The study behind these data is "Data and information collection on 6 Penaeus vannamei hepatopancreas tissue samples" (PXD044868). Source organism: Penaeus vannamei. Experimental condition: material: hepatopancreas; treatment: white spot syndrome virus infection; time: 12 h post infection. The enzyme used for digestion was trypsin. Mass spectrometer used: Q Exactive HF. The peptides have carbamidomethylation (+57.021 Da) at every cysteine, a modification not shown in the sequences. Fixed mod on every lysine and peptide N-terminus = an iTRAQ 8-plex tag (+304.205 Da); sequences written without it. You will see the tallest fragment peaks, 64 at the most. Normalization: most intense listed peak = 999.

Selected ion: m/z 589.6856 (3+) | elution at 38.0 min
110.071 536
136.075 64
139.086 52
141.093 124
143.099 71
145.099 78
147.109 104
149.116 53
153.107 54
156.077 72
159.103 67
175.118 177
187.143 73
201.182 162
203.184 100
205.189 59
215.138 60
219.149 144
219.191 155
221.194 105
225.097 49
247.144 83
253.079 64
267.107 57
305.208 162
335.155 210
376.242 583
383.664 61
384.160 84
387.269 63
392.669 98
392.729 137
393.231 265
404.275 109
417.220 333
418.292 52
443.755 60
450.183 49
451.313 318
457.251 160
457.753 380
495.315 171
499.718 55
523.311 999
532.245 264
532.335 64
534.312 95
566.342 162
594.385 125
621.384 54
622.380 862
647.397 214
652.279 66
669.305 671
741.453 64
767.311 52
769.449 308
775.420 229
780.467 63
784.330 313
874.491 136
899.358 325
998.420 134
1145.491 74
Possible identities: {"VQAGDVITIDK": 0.90}
Modified residues: only the fixed ones
Chemical formula: C64[13C]14H135N19[15N]2O24
Calculated monoisotopic mass: 1766.0399 Da
Mass error: -2.8 ppm
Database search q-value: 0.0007
Order taken from the database: A3-D5, T8-I9
Peak identities:
110.071 536 unassigned
136.075 64 unassigned
139.086 52 unassigned
141.093 124 unassigned
143.099 71 unassigned
145.099 78 unassigned
147.109 104 unassigned
149.116 53 unassigned
153.107 54 unassigned
156.077 72 unassigned
159.103 67 unassigned
175.118 177 unassigned
187.143 73 unassigned
201.182 162 unassigned
203.184 100 unassigned
205.189 59 unassigned
215.138 60 unassigned
219.149 144 unassigned
219.191 155 unassigned
221.194 105 unassigned
225.097 49 unassigned
247.144 83 unassigned
253.079 64 unassigned
267.107 57 unassigned
305.208 162 cleaved tag
335.155 210 unassigned
376.242 583 unassigned
383.664 61 unassigned
384.160 84 unassigned
387.269 63 unassigned
392.669 98 unassigned
392.729 137 unassigned
393.231 265 unassigned
404.275 109 b1
417.220 333 unassigned
418.292 52 unassigned
443.755 60 unassigned
450.183 49 unassigned
451.313 318 y1
457.251 160 unassigned
457.753 380 unassigned
495.315 171 unassigned
499.718 55 unassigned
523.311 999 unassigned
532.245 264 unassigned
532.335 64 b2
534.312 95 unassigned
566.342 162 y2
594.385 125 unassigned
621.384 54 unassigned
622.380 862 unassigned
647.397 214 unassigned
652.279 66 unassigned
669.305 671 unassigned
741.453 64 unassigned
767.311 52 unassigned
769.449 308 unassigned
775.420 229 b5
780.467 63 y4
784.330 313 unassigned
874.491 136 b6
899.358 325 unassigned
998.420 134 unassigned
1145.491 74 unassigned
Apparently also in the isolation window: AFVFVDNHDNQR, charge 3, m/z 589.30; its peaks: 175.118 y1, 417.220 y3, 523.311 b2, 532.245 y4, 622.380 b3, 669.305 y5, 769.449 b4